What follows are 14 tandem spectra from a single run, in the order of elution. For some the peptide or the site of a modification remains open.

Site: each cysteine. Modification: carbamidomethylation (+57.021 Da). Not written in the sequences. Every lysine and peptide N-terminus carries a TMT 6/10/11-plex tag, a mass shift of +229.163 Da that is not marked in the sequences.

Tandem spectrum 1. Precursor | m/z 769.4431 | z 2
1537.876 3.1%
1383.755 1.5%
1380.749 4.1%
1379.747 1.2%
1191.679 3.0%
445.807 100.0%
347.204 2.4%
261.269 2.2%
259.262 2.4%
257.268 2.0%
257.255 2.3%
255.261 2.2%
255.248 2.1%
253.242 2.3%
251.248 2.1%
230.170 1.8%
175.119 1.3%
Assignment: KSPTFGDATR, probability 60%; else something else, probability 40%
Fragment annotation:
1537.876 3.1% parent
1383.755 1.5% unassigned
1380.749 4.1% unassigned
1379.747 1.2% unassigned
1191.679 3.0% b7
445.807 100.0% unassigned
347.204 2.4% y3
261.269 2.2% unassigned
259.262 2.4% unassigned
257.268 2.0% unassigned
257.255 2.3% unassigned
255.261 2.2% unassigned
255.248 2.1% unassigned
253.242 2.3% unassigned
251.248 2.1% unassigned
230.170 1.8% cleaved tag
175.119 1.3% y1

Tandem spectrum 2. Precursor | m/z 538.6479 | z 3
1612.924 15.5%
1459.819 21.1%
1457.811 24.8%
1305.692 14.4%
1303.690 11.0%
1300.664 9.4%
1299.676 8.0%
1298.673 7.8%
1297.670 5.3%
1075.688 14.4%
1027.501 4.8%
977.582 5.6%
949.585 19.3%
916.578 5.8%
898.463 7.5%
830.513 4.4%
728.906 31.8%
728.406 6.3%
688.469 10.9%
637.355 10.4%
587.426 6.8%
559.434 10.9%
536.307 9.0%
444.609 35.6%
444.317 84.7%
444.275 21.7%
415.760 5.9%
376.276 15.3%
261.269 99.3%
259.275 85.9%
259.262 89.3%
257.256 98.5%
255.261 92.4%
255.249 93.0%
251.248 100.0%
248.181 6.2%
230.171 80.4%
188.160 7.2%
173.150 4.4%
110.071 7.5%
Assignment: KEGGFTCK, probability 90%
Mods: only the fixed ones; Molecular formula: C63[13C]12H123N14[15N]3O19S; Explained intensity: 16%; Residues whose order the peaks leave open: none
Fragment annotation:
1612.924 15.5% unassigned
1459.819 21.1% unassigned
1457.811 24.8% unassigned
1305.692 14.4% unassigned
1303.690 11.0% unassigned
1300.664 9.4% unassigned
1299.676 8.0% unassigned
1298.673 7.8% unassigned
1297.670 5.3% unassigned
1075.688 14.4% unassigned
1027.501 4.8% y7
977.582 5.6% b5
949.585 19.3% a5
916.578 5.8% unassigned
898.463 7.5% y6
830.513 4.4% b4
728.906 31.8% unassigned
728.406 6.3% unassigned
688.469 10.9% a2
637.355 10.4% y3
587.426 6.8% b1
559.434 10.9% a1
536.307 9.0% y2
444.609 35.6% unassigned
444.317 84.7% unassigned
444.275 21.7% unassigned
415.760 5.9% b4^2
376.276 15.3% y1
261.269 99.3% unassigned
259.275 85.9% unassigned
259.262 89.3% unassigned
257.256 98.5% unassigned
255.261 92.4% unassigned
255.249 93.0% unassigned
251.248 100.0% unassigned
248.181 6.2% unassigned
230.171 80.4% cleaved tag
188.160 7.2% unassigned
173.150 4.4% unassigned
110.071 7.5% unassigned

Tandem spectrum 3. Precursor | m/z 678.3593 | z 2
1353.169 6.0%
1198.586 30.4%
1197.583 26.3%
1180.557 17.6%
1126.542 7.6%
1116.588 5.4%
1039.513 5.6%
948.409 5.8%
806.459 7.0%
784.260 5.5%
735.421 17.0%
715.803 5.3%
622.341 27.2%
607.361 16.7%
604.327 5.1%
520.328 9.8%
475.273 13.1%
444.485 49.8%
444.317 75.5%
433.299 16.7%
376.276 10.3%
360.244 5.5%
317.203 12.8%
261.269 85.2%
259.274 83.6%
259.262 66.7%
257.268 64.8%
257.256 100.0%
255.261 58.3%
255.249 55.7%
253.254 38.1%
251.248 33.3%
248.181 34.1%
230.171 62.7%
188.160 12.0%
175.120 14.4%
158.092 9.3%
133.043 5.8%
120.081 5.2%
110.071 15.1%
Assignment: SASFIASNSSR, probability 90%
Mods: only the fixed ones; Molecular formula: C54[13C]4H95N16[15N]O20; Explained intensity: 16%; Residues whose order the peaks leave open: A2-S3, S7-S10
Fragment annotation:
1353.169 6.0% unassigned
1198.586 30.4% unassigned
1197.583 26.3% unassigned
1180.557 17.6% unassigned
1126.542 7.6% unassigned
1116.588 5.4% unassigned
1039.513 5.6% y10
948.409 5.8% unassigned
806.459 7.0% b6
784.260 5.5% unassigned
735.421 17.0% b5
715.803 5.3% unassigned
622.341 27.2% b4
607.361 16.7% unassigned
604.327 5.1% b4-H2O
520.328 9.8% unassigned
475.273 13.1% b3
444.485 49.8% unassigned
444.317 75.5% unassigned
433.299 16.7% unassigned
376.276 10.3% unassigned
360.244 5.5% a2
317.203 12.8% b1
261.269 85.2% unassigned
259.274 83.6% unassigned
259.262 66.7% unassigned
257.268 64.8% unassigned
257.256 100.0% unassigned
255.261 58.3% unassigned
255.249 55.7% unassigned
253.254 38.1% unassigned
251.248 33.3% unassigned
248.181 34.1% unassigned
230.171 62.7% cleaved tag
188.160 12.0% unassigned
175.120 14.4% y1
158.092 9.3% y1-NH3
133.043 5.8% unassigned
120.081 5.2% F immonium
110.071 15.1% unassigned

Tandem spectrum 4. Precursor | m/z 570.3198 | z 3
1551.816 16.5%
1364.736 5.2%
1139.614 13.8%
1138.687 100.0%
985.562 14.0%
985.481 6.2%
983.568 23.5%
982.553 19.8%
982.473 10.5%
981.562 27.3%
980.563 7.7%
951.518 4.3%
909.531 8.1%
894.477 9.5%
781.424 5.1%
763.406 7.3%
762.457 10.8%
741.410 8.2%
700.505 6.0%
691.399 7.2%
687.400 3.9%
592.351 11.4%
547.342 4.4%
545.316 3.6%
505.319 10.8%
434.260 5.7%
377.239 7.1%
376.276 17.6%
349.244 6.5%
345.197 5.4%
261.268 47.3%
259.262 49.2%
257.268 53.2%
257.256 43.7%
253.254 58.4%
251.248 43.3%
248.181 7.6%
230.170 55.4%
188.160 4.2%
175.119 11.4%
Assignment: DLSGRPYWEK, probability 90%
Mods: only the fixed ones; Molecular formula: C73[13C]8H123N17[15N]2O21; Explained intensity: 15%; Residues whose order the peaks leave open: L2-S3, G4-R5, P6-Y7
Fragment annotation:
1551.816 16.5% unassigned
1364.736 5.2% unassigned
1139.614 13.8% unassigned
1138.687 100.0% unassigned
985.562 14.0% unassigned
985.481 6.2% unassigned
983.568 23.5% unassigned
982.553 19.8% unassigned
982.473 10.5% unassigned
981.562 27.3% unassigned
980.563 7.7% unassigned
951.518 4.3% y5
909.531 8.1% unassigned
894.477 9.5% unassigned
781.424 5.1% unassigned
763.406 7.3% unassigned
762.457 10.8% unassigned
741.410 8.2% b5-NH3
700.505 6.0% unassigned
691.399 7.2% y3
687.400 3.9% unassigned
592.351 11.4% unassigned
547.342 4.4% unassigned
545.316 3.6% b3
505.319 10.8% y2
434.260 5.7% unassigned
377.239 7.1% unassigned
376.276 17.6% y1
349.244 6.5% unassigned
345.197 5.4% b1
261.268 47.3% unassigned
259.262 49.2% unassigned
257.268 53.2% unassigned
257.256 43.7% unassigned
253.254 58.4% unassigned
251.248 43.3% unassigned
248.181 7.6% unassigned
230.170 55.4% cleaved tag
188.160 4.2% unassigned
175.119 11.4% unassigned

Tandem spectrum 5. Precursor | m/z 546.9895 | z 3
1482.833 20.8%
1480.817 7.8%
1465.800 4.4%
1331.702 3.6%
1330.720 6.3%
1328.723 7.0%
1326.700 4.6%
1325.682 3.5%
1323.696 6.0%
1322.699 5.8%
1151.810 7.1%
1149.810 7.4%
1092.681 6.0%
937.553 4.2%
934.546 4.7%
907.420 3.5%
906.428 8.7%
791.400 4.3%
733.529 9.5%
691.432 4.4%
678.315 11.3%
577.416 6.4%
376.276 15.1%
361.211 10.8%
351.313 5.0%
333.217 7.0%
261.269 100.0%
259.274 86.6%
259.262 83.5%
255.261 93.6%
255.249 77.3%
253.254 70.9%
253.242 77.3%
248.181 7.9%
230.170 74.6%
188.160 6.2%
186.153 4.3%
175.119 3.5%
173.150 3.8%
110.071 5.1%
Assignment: MADMIDKK, probability 90%
Mods: only the fixed ones; Molecular formula: C63[13C]12H130N13[15N]3O19S2; Explained intensity: 17%; Residues whose order the peaks leave open: A2-D3
Fragment annotation:
1482.833 20.8% unassigned
1480.817 7.8% unassigned
1465.800 4.4% unassigned
1331.702 3.6% unassigned
1330.720 6.3% unassigned
1328.723 7.0% unassigned
1326.700 4.6% unassigned
1325.682 3.5% unassigned
1323.696 6.0% unassigned
1322.699 5.8% unassigned
1151.810 7.1% unassigned
1149.810 7.4% unassigned
1092.681 6.0% y5
937.553 4.2% unassigned
934.546 4.7% unassigned
907.420 3.5% unassigned
906.428 8.7% b6
791.400 4.3% b5
733.529 9.5% y2
691.432 4.4% unassigned
678.315 11.3% b4
577.416 6.4% unassigned
376.276 15.1% y1
361.211 10.8% b1
351.313 5.0% unassigned
333.217 7.0% a1
261.269 100.0% unassigned
259.274 86.6% unassigned
259.262 83.5% unassigned
255.261 93.6% unassigned
255.249 77.3% unassigned
253.254 70.9% unassigned
253.242 77.3% unassigned
248.181 7.9% unassigned
230.170 74.6% cleaved tag
188.160 6.2% unassigned
186.153 4.3% unassigned
175.119 3.5% unassigned
173.150 3.8% unassigned
110.071 5.1% unassigned

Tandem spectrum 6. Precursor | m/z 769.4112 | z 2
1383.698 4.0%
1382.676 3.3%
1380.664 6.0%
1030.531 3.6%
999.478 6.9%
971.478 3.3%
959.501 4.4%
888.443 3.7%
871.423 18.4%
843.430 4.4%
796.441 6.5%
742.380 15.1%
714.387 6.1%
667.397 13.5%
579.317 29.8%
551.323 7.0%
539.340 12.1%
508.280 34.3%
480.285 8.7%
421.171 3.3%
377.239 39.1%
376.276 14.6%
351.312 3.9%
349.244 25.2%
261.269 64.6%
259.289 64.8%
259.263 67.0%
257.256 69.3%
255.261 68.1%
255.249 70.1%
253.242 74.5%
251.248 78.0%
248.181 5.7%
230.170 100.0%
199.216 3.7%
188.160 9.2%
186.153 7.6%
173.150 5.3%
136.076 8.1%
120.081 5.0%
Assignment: FMAYEQYK, probability 99%
Mods: only the fixed ones; Molecular formula: C67[13C]8H110N12[15N]2O18S; Explained intensity: 37%; Residues whose order the peaks leave open: none
Fragment annotation:
1383.698 4.0% unassigned
1382.676 3.3% unassigned
1380.664 6.0% unassigned
1030.531 3.6% unassigned
999.478 6.9% b6
971.478 3.3% unassigned
959.501 4.4% y5
888.443 3.7% unassigned
871.423 18.4% b5
843.430 4.4% a5
796.441 6.5% y4
742.380 15.1% b4
714.387 6.1% a4
667.397 13.5% y3
579.317 29.8% b3
551.323 7.0% a3
539.340 12.1% y2
508.280 34.3% b2
480.285 8.7% a2
421.171 3.3% internal YEQ
377.239 39.1% b1
376.276 14.6% y1
351.312 3.9% unassigned
349.244 25.2% a1
261.269 64.6% unassigned
259.289 64.8% unassigned
259.263 67.0% unassigned
257.256 69.3% unassigned
255.261 68.1% unassigned
255.249 70.1% unassigned
253.242 74.5% unassigned
251.248 78.0% unassigned
248.181 5.7% unassigned
230.170 100.0% cleaved tag
199.216 3.7% unassigned
188.160 9.2% unassigned
186.153 7.6% unassigned
173.150 5.3% unassigned
136.076 8.1% Y immonium
120.081 5.0% F immonium

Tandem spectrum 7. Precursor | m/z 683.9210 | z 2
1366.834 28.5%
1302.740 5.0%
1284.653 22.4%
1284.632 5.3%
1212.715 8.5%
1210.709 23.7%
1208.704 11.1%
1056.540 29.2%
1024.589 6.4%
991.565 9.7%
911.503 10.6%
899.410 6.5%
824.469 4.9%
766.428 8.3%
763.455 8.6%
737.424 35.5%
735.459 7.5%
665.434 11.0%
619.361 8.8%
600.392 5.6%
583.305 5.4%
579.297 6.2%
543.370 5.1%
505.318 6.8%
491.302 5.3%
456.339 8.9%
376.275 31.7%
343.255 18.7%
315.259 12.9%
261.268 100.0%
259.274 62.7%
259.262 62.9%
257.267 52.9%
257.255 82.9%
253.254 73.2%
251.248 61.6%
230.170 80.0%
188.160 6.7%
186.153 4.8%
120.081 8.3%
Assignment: LLSGYLDK, probability 85%; else something else, probability 15%
Mods: only the fixed ones; Molecular formula: C58[13C]8H109N11[15N]2O17; Explained intensity: 26%; Residues whose order the peaks leave open: none
Fragment annotation:
1366.834 28.5% parent
1302.740 5.0% unassigned
1284.653 22.4% unassigned
1284.632 5.3% unassigned
1212.715 8.5% unassigned
1210.709 23.7% unassigned
1208.704 11.1% unassigned
1056.540 29.2% unassigned
1024.589 6.4% y7
991.565 9.7% b7
911.503 10.6% y6
899.410 6.5% unassigned
824.469 4.9% y5
766.428 8.3% unassigned
763.455 8.6% b5
737.424 35.5% unassigned
735.459 7.5% a5
665.434 11.0% unassigned
619.361 8.8% unassigned
600.392 5.6% b4
583.305 5.4% unassigned
579.297 6.2% unassigned
543.370 5.1% b3
505.318 6.8% unassigned
491.302 5.3% y2
456.339 8.9% b2
376.275 31.7% y1
343.255 18.7% b1
315.259 12.9% a1
261.268 100.0% unassigned
259.274 62.7% unassigned
259.262 62.9% unassigned
257.267 52.9% unassigned
257.255 82.9% unassigned
253.254 73.2% unassigned
251.248 61.6% unassigned
230.170 80.0% cleaved tag
188.160 6.7% unassigned
186.153 4.8% unassigned
120.081 8.3% unassigned

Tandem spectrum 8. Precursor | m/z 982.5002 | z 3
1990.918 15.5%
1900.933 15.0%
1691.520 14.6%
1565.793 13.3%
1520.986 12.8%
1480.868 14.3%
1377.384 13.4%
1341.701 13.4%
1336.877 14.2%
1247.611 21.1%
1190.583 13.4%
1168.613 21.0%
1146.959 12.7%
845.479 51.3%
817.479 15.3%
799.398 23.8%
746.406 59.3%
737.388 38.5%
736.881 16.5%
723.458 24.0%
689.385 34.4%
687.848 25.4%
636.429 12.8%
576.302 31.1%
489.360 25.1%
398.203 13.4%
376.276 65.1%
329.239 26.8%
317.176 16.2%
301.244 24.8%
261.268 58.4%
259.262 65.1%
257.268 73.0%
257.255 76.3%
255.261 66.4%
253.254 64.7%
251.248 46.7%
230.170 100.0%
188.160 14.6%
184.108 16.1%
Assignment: VSCLGVSPDGTALCTGSWDYTLK, probability 90%
Mods: only the fixed ones; Molecular formula: C123[13C]8H207N29[15N]2O41S2; Explained intensity: 34%; Residues whose order the peaks leave open: S2-C3, S7-T21
Fragment annotation:
1990.918 15.5% unassigned
1900.933 15.0% unassigned
1691.520 14.6% unassigned
1565.793 13.3% unassigned
1520.986 12.8% unassigned
1480.868 14.3% unassigned
1377.384 13.4% unassigned
1341.701 13.4% unassigned
1336.877 14.2% unassigned
1247.611 21.1% unassigned
1190.583 13.4% unassigned
1168.613 21.0% unassigned
1146.959 12.7% unassigned
845.479 51.3% b6
817.479 15.3% a6
799.398 23.8% unassigned
746.406 59.3% b5
737.388 38.5% unassigned
736.881 16.5% unassigned
723.458 24.0% unassigned
689.385 34.4% b4
687.848 25.4% unassigned
636.429 12.8% unassigned
576.302 31.1% b3
489.360 25.1% y2
398.203 13.4% unassigned
376.276 65.1% y1
329.239 26.8% b1
317.176 16.2% unassigned
301.244 24.8% a1
261.268 58.4% unassigned
259.262 65.1% unassigned
257.268 73.0% unassigned
257.255 76.3% unassigned
255.261 66.4% unassigned
253.254 64.7% unassigned
251.248 46.7% unassigned
230.170 100.0% cleaved tag
188.160 14.6% unassigned
184.108 16.1% unassigned

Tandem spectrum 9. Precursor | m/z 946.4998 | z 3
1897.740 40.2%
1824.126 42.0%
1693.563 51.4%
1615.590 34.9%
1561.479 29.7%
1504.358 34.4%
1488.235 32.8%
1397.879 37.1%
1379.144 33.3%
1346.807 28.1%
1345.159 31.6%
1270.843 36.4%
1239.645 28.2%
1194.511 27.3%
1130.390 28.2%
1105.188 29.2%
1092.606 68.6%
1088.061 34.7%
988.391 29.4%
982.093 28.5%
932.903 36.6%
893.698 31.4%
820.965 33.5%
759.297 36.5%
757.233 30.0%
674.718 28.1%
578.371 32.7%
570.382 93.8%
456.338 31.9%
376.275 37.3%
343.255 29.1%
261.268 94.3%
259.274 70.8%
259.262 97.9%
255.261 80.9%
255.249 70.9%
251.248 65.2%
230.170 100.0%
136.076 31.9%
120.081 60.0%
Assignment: IINPTGNNDAFMIDPSSGSVTTK, probability 90%
Mods: only the fixed ones; Molecular formula: C117[13C]8H203N29[15N]2O41S; Explained intensity: 27%; Residues whose order the peaks leave open: P4-A10, F11-D14, P15-V20
Fragment annotation:
1897.740 40.2% unassigned
1824.126 42.0% unassigned
1693.563 51.4% unassigned
1615.590 34.9% unassigned
1561.479 29.7% unassigned
1504.358 34.4% unassigned
1488.235 32.8% unassigned
1397.879 37.1% unassigned
1379.144 33.3% unassigned
1346.807 28.1% unassigned
1345.159 31.6% unassigned
1270.843 36.4% unassigned
1239.645 28.2% b10
1194.511 27.3% unassigned
1130.390 28.2% unassigned
1105.188 29.2% unassigned
1092.606 68.6% y9
1088.061 34.7% unassigned
988.391 29.4% unassigned
982.093 28.5% unassigned
932.903 36.6% unassigned
893.698 31.4% unassigned
820.965 33.5% unassigned
759.297 36.5% unassigned
757.233 30.0% unassigned
674.718 28.1% unassigned
578.371 32.7% y3
570.382 93.8% b3
456.338 31.9% b2
376.275 37.3% y1
343.255 29.1% b1
261.268 94.3% unassigned
259.274 70.8% unassigned
259.262 97.9% unassigned
255.261 80.9% unassigned
255.249 70.9% unassigned
251.248 65.2% unassigned
230.170 100.0% cleaved tag
136.076 31.9% unassigned
120.081 60.0% F immonium

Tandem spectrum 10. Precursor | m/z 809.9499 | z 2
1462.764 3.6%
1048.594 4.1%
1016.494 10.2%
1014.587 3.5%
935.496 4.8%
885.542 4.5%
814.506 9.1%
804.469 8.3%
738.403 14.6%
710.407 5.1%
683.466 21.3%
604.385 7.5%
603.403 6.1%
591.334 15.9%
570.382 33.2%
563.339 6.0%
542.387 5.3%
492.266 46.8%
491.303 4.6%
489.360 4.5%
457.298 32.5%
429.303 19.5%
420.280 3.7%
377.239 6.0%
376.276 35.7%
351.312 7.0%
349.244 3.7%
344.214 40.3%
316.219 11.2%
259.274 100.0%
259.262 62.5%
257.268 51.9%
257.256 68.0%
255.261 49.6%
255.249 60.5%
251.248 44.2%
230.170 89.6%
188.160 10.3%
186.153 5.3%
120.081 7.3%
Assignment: FDVFYDNIK, probability 99%
Mods: only the fixed ones; Molecular formula: C72[13C]8H117N13[15N]2O20; Explained intensity: 27%; Residues whose order the peaks leave open: Y5-D6
Fragment annotation:
1462.764 3.6% unassigned
1048.594 4.1% unassigned
1016.494 10.2% b6
1014.587 3.5% unassigned
935.496 4.8% unassigned
885.542 4.5% unassigned
814.506 9.1% unassigned
804.469 8.3% unassigned
738.403 14.6% b4
710.407 5.1% a4
683.466 21.3% unassigned
604.385 7.5% unassigned
603.403 6.1% y3
591.334 15.9% b3
570.382 33.2% unassigned
563.339 6.0% a3
542.387 5.3% unassigned
492.266 46.8% b2
491.303 4.6% unassigned
489.360 4.5% y2
457.298 32.5% unassigned
429.303 19.5% unassigned
420.280 3.7% unassigned
377.239 6.0% b1
376.276 35.7% y1
351.312 7.0% unassigned
349.244 3.7% a1
344.214 40.3% unassigned
316.219 11.2% unassigned
259.274 100.0% unassigned
259.262 62.5% unassigned
257.268 51.9% unassigned
257.256 68.0% unassigned
255.261 49.6% unassigned
255.249 60.5% unassigned
251.248 44.2% unassigned
230.170 89.6% cleaved tag
188.160 10.3% unassigned
186.153 5.3% unassigned
120.081 7.3% F immonium
Likely interfering peptide: NLLLMAEIDK (2+), giving b2 457.30, y2 491.30, b3 570.38, y3 604.39, b4 683.47, y5 804.47, b5 814.51, b6 885.54, b7 1014.59, y7 1048.59

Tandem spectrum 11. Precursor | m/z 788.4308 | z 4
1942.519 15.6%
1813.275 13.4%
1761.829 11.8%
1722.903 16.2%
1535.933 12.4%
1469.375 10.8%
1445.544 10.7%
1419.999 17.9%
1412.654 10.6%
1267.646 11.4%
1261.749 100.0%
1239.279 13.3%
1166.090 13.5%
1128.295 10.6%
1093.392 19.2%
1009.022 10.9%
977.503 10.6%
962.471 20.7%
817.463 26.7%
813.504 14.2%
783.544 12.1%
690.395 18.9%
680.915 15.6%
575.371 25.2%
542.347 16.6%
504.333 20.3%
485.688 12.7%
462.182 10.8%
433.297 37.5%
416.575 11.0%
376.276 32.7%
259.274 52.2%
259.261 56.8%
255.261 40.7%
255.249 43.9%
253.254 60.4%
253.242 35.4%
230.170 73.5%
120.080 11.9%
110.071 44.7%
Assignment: KPVYVTDVTDGVMSALNDPDAAGK, probability 90%
Mods: only the fixed ones; Molecular formula: C130[13C]12H231N30[15N]3O44S; Explained intensity: 36%; Residues whose order the peaks leave open: K1-V3, Y4-D7, T9-G11, V12-P19
Fragment annotation:
1942.519 15.6% unassigned
1813.275 13.4% unassigned
1761.829 11.8% unassigned
1722.903 16.2% unassigned
1535.933 12.4% unassigned
1469.375 10.8% unassigned
1445.544 10.7% unassigned
1419.999 17.9% unassigned
1412.654 10.6% unassigned
1267.646 11.4% unassigned
1261.749 100.0% b7
1239.279 13.3% unassigned
1166.090 13.5% unassigned
1128.295 10.6% unassigned
1093.392 19.2% unassigned
1009.022 10.9% unassigned
977.503 10.6% unassigned
962.471 20.7% unassigned
817.463 26.7% b11^2
813.504 14.2% unassigned
783.544 12.1% b3
690.395 18.9% y5
680.915 15.6% b8^2
575.371 25.2% y4
542.347 16.6% unassigned
504.333 20.3% y3
485.688 12.7% unassigned
462.182 10.8% unassigned
433.297 37.5% y2
416.575 11.0% unassigned
376.276 32.7% y1
259.274 52.2% unassigned
259.261 56.8% unassigned
255.261 40.7% unassigned
255.249 43.9% unassigned
253.254 60.4% unassigned
253.242 35.4% unassigned
230.170 73.5% cleaved tag
120.080 11.9% unassigned
110.071 44.7% unassigned

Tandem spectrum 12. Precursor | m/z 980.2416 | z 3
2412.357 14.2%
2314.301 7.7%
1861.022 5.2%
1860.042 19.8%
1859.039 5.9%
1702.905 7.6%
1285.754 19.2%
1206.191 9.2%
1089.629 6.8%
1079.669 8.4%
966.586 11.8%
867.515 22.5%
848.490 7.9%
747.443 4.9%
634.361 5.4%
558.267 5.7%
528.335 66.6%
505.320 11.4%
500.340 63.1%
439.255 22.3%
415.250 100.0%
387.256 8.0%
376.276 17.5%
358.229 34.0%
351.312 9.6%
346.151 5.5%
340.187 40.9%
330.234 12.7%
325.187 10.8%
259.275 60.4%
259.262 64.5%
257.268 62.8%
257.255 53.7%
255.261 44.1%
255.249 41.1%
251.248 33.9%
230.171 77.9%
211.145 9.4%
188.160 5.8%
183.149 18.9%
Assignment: QGIPIEVIPSAYRPVQLTLEEK, probability 99%
Mods: only the fixed ones; Molecular formula: C129[13C]8H226N30[15N]2O38; Explained intensity: 60%; Residues whose order the peaks leave open: I5-E6, P9-R13, P14-V15, Q16-L17
Fragment annotation:
2412.357 14.2% unassigned
2314.301 7.7% y18
1861.022 5.2% unassigned
1860.042 19.8% y14
1859.039 5.9% unassigned
1702.905 7.6% unassigned
1285.754 19.2% y9
1206.191 9.2% y19^2
1089.629 6.8% y7
1079.669 8.4% b8
966.586 11.8% b7
867.515 22.5% b6
848.490 7.9% y5
747.443 4.9% y4
634.361 5.4% y3
558.267 5.7% unassigned
528.335 66.6% b3
505.320 11.4% y2
500.340 63.1% a3
439.255 22.3% internal PIEV
415.250 100.0% b2
387.256 8.0% a2
376.276 17.5% y1
358.229 34.0% b1
351.312 9.6% unassigned
346.151 5.5% unassigned
340.187 40.9% internal PIE
330.234 12.7% a1
325.187 10.8% internal PVQ
259.275 60.4% unassigned
259.262 64.5% unassigned
257.268 62.8% unassigned
257.255 53.7% unassigned
255.261 44.1% unassigned
255.249 41.1% unassigned
251.248 33.9% unassigned
230.171 77.9% cleaved tag
211.145 9.4% internal IP
188.160 5.8% unassigned
183.149 18.9% internal IP-CO

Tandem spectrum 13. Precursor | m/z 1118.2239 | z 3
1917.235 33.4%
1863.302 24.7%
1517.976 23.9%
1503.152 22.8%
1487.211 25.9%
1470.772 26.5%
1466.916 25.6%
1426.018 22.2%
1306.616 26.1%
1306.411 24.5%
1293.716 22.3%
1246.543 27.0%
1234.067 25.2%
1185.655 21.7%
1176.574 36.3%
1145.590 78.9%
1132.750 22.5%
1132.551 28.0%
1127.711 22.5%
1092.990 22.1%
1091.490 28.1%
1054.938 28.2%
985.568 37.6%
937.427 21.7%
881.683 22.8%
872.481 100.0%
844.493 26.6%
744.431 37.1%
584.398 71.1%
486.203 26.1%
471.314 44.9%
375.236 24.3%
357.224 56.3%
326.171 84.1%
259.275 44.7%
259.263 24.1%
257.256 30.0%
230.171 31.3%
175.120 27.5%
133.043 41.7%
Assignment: IQLCQLCPLDFITSEEGATNINACTVR, probability 90%
Mods: only the fixed ones; Molecular formula: C139[13C]4H235N38[15N]O47S3; Explained intensity: 55%; Residues whose order the peaks leave open: I1-Q2, P8-D10, F11-E16, G17-C24, T25-V26
Fragment annotation:
1917.235 33.4% unassigned
1863.302 24.7% unassigned
1517.976 23.9% unassigned
1503.152 22.8% unassigned
1487.211 25.9% unassigned
1470.772 26.5% b10
1466.916 25.6% unassigned
1426.018 22.2% unassigned
1306.616 26.1% unassigned
1306.411 24.5% unassigned
1293.716 22.3% unassigned
1246.543 27.0% unassigned
1234.067 25.2% unassigned
1185.655 21.7% unassigned
1176.574 36.3% y11
1145.590 78.9% b7
1132.750 22.5% unassigned
1132.551 28.0% unassigned
1127.711 22.5% unassigned
1092.990 22.1% unassigned
1091.490 28.1% unassigned
1054.938 28.2% unassigned
985.568 37.6% b6
937.427 21.7% unassigned
881.683 22.8% unassigned
872.481 100.0% b5
844.493 26.6% a5
744.431 37.1% b4
584.398 71.1% b3
486.203 26.1% internal CPLD
471.314 44.9% b2
375.236 24.3% y3
357.224 56.3% y3-H2O
326.171 84.1% internal PLD
259.275 44.7% unassigned
259.263 24.1% unassigned
257.256 30.0% unassigned
230.171 31.3% cleaved tag
175.120 27.5% y1
133.043 41.7% C(cam) immonium

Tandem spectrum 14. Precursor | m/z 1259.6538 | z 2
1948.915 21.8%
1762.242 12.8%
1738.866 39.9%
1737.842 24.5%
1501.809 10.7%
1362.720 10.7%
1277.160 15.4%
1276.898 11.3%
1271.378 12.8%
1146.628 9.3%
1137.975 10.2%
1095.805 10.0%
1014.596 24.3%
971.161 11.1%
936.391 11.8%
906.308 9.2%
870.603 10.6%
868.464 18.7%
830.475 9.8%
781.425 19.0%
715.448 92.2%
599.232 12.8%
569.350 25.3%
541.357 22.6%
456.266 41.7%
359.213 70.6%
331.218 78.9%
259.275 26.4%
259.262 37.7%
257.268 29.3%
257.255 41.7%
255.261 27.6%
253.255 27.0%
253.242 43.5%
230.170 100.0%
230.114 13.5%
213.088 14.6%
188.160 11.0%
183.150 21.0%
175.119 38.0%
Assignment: EPLPDSPFTCMALDVTGALVR, probability 90%
Mods: only the fixed ones; Molecular formula: C108[13C]4H181N26[15N]O34S2; Explained intensity: 53%; Residues whose order the peaks leave open: P4-D5, P7-M11, A12-L13, V15-V20
Fragment annotation:
1948.915 21.8% unassigned
1762.242 12.8% unassigned
1738.866 39.9% unassigned
1737.842 24.5% unassigned
1501.809 10.7% unassigned
1362.720 10.7% unassigned
1277.160 15.4% unassigned
1276.898 11.3% unassigned
1271.378 12.8% unassigned
1146.628 9.3% unassigned
1137.975 10.2% unassigned
1095.805 10.0% unassigned
1014.596 24.3% y10
971.161 11.1% unassigned
936.391 11.8% unassigned
906.308 9.2% unassigned
870.603 10.6% unassigned
868.464 18.7% b6
830.475 9.8% y8
781.425 19.0% b5
715.448 92.2% y7
599.232 12.8% unassigned
569.350 25.3% b3
541.357 22.6% a3
456.266 41.7% b2
359.213 70.6% b1
331.218 78.9% a1
259.275 26.4% unassigned
259.262 37.7% unassigned
257.268 29.3% unassigned
257.255 41.7% unassigned
255.261 27.6% unassigned
253.255 27.0% unassigned
253.242 43.5% unassigned
230.170 100.0% cleaved tag
230.114 13.5% internal TGA
213.088 14.6% internal PD
188.160 11.0% unassigned
183.150 21.0% unassigned
175.119 38.0% y1

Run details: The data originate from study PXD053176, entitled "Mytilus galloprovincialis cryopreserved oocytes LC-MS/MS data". This one is from Mytilus galloprovincialis. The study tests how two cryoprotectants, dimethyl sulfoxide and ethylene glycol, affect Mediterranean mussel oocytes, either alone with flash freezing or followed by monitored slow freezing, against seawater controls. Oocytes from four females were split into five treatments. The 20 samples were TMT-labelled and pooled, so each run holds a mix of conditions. Sample conditions: material: oocytes; multiplexed conditions: seawater control, DMSO 1.5 M, ethylene glycol 1.5 M, each cryoprotectant with flash freezing or monitored slow freezing; fraction: 6. For digestion, trypsin was used. Note that the instrument was LTQ Orbitrap Elite.